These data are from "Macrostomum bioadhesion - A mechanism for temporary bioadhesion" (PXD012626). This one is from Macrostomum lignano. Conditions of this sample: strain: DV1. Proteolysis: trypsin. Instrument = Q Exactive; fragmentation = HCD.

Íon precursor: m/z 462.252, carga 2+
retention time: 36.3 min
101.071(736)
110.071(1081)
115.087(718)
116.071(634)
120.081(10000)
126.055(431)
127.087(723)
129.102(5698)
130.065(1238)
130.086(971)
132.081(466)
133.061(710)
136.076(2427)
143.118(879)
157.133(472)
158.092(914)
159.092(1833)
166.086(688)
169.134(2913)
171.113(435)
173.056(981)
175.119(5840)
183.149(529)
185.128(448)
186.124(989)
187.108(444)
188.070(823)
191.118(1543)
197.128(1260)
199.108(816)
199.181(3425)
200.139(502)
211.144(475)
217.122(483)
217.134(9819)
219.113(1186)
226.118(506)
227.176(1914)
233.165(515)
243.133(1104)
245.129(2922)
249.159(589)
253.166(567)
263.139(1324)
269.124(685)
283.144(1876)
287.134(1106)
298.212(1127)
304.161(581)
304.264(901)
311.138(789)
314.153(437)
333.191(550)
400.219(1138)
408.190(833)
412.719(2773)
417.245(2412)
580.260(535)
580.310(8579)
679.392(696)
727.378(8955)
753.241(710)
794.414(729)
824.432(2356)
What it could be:
1. VPFYLER	secure
Chemical formula: C45H66N10O11
Observed mass: 922.489 Da
Order not shown by the fragments: none
Peak annotations: imm(F) (120.08), internal-PF-28 (217.13), y5 (727.38), y4 (580.31), y1 (175.12), internal-PF (245.13), a2 (169.13), y6^2 (412.72), imm(Y) (136.08), y3 (417.25), y6 (824.43), internal-FY-28 (283.14), b2 (197.13), y3-17 (400.22), y2-17 (287.13), internal-LE (243.13), y1-17 (158.09), internal-PFY (408.19), internal-FY (311.14), y2 (304.16)